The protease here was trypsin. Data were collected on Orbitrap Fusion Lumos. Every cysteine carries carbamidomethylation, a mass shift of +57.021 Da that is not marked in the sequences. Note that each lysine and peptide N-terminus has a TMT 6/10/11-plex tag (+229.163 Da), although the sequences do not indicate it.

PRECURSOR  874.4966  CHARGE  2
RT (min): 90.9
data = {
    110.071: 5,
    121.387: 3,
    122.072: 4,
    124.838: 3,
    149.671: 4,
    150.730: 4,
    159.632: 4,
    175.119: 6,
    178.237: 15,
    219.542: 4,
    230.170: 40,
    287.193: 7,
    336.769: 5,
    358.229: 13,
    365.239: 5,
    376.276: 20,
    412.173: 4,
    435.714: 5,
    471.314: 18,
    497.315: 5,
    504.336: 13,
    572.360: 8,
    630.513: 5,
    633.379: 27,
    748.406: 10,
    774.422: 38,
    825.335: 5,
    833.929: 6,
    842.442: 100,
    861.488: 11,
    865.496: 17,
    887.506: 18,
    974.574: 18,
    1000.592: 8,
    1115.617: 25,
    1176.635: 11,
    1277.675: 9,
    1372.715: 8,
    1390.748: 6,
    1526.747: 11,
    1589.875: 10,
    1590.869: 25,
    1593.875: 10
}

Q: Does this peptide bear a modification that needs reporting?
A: No.

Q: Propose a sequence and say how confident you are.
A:
1. GALTSDIIDEQK, high, 99%

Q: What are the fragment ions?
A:
- 376.276: y1
- 504.336: y2
- 633.379: y3
- 748.406: y4
- 861.488: y5
- 974.574: y6
- 1176.635: y8
- 1277.675: y9
- 287.193: b1
- 358.229: b2
- 471.314: b3
- 572.360: b4
- 774.422: b6
- 887.506: b7
- 1000.592: b8
- 1115.617: b9
- 1372.715: b11
- 865.496: parent-H2O++
- 230.170: cleaved tag